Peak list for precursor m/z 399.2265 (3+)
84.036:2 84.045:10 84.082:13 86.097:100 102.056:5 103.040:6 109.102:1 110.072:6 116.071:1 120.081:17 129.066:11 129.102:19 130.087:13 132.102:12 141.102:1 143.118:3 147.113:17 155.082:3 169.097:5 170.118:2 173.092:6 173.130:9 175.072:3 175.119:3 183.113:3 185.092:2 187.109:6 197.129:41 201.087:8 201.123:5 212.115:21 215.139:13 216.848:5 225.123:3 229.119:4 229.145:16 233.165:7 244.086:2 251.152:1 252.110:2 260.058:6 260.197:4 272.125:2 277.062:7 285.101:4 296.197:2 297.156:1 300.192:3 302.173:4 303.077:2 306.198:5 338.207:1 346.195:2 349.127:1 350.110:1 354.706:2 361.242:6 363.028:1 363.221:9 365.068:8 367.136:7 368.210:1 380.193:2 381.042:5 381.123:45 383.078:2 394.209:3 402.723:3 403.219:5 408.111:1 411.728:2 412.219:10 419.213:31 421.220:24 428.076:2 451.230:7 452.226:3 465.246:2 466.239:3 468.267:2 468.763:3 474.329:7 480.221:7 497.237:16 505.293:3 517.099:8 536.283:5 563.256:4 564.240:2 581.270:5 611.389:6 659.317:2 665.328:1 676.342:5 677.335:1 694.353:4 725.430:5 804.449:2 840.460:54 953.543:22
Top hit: EIIDNHITLK
Chance of being right: 0.99
PTMs: none; Formula: C53H90N14O17; Explained intensity: 44%; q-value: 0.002; Protein match: WASH complex subunit 4 (WASHC4, Q2M389); Location: 205-214; Taxon: Homo sapiens; Precursor neutral mass: 1194.658 Da
Assignments: 84.05 -> Imm-E-H2O, 84.08 -> Imm-K-NH3, 86.10 -> Imm-L/I, 102.06 -> a1, 110.07 -> Imm-H, 129.10 -> y1-H2O, 130.09 -> y1-NH3, 147.11 -> y1, 215.14 -> a2, 225.12 -> b2-H2O, 260.20 -> y2, 306.20 -> y5^2, 338.21 -> b3-H2O, 354.71 -> y6-NH3^2, 361.24 -> y3, 363.22 -> y6^2, 367.14 -> DNH internal, 411.73 -> y7-H2O^2, 412.22 -> y7-NH3^2, 466.24 -> NHIT internal, 468.27 -> y8-H2O^2, 468.76 -> y8-NH3^2, 474.33 -> y4, 480.22 -> IDNH internal, 611.39 -> y5, 725.43 -> y6, 840.46 -> y7, 953.54 -> y8

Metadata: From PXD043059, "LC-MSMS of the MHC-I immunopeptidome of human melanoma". This one is from Homo sapiens. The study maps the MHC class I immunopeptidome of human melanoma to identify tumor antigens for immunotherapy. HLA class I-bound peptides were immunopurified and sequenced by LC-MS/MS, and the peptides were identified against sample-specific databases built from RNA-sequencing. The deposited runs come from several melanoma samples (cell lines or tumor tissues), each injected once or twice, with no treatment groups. Recorded for this sample: extract: MHC class I immunoprecipitated peptides. Note that the peptides were measured with no protease digestion. What were the spectra measured on? orbitrap.